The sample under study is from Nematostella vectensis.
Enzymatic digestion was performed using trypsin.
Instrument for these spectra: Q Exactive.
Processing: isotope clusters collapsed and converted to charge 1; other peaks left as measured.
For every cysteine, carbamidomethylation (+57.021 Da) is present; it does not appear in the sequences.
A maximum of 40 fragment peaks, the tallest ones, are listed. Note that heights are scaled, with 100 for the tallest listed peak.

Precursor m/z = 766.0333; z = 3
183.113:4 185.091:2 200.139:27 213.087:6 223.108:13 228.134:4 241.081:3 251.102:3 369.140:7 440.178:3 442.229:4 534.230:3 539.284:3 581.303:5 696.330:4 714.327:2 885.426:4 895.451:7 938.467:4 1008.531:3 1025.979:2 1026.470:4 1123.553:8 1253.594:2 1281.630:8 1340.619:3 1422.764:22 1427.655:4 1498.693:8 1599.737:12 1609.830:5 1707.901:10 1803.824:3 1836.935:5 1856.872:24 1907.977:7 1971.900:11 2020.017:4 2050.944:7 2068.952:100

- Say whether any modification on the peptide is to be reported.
  Negative.

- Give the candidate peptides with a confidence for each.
  NIPDSGLTASSEWNKDYTAAR
Match confidence: 99%

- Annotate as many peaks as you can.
  internal PD-CO at 185.09, a2 at 200.14, internal PD at 213.09, b2 at 228.13, y5 at 581.30, y6 at 696.33, y12 2+ at 714.33, y16 2+ at 885.43, y8 at 938.47, b19 2+ at 1025.98, b11-NH3 at 1026.47, y10 at 1253.59, y11 at 1340.62, y12 at 1427.66, y13 at 1498.69, y14 at 1599.74, y17 at 1856.87, y18 at 1971.90, b19 at 2050.94, y19 at 2068.95

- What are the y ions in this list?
  y5, y6, y8, y10, y11, y12, y13, y14, y16, y17, y18 and y19.

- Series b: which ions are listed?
  b2 and b19.